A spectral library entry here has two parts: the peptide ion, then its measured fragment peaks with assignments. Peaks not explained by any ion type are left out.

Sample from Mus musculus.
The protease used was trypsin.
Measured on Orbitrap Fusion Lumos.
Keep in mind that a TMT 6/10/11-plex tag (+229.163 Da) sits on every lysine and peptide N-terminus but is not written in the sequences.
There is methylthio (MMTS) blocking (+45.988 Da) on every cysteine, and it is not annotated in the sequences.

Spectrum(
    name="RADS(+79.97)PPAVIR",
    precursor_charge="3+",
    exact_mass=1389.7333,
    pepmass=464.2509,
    peakList=[(158.092,2,"y1-NH3"),(169.097,3,"internal-PA"),(175.119,18,"y1"),(193.639,6,"b1++"),(229.157,3,"b2++"),(230.170,2,"cleaved tag"),(266.149,3,"internal-PPA"),(268.165,4,"internal-PAV"),(271.176,4,"y2-NH3"),(277.666,4,"b3-H2O++"),(278.184,4,"y5++"),(286.671,86,"b3++"),(288.203,3,"y2"),(321.182,100,"b4-H3PO4++"),(326.710,7,"y6++"),(361.165,2,"b4-H2O++"),(365.218,7,"internal-PPAV"),(369.708,10,"b5-H3PO4++"),(370.170,2,"b4++"),(387.271,4,"y3"),(418.234,2,"b6-H3PO4++"),(431.592,81,"prec-H3PO4+++"),(440.281,4,"b2-NH3"),(453.752,10,"b7-H3PO4++"),(457.308,2,"b2"),(458.308,10,"y4"),(478.301,3,"internal-PPAVI"),(502.741,4,"b7++"),(503.287,9,"b8-H3PO4++"),(538.334,2,"y5-NH3"),(552.275,2,"b8++"),(555.308,3,"b3-NH3"),(555.360,45,"y5"),(572.334,2,"b3"),(635.386,6,"y6-NH3"),(641.355,12,"b4-H3PO4"),(652.413,70,"y6"),(721.434,9,"y7-H3PO4"),(906.496,2,"b7-H3PO4")]
)
Confidence in the match: 0.99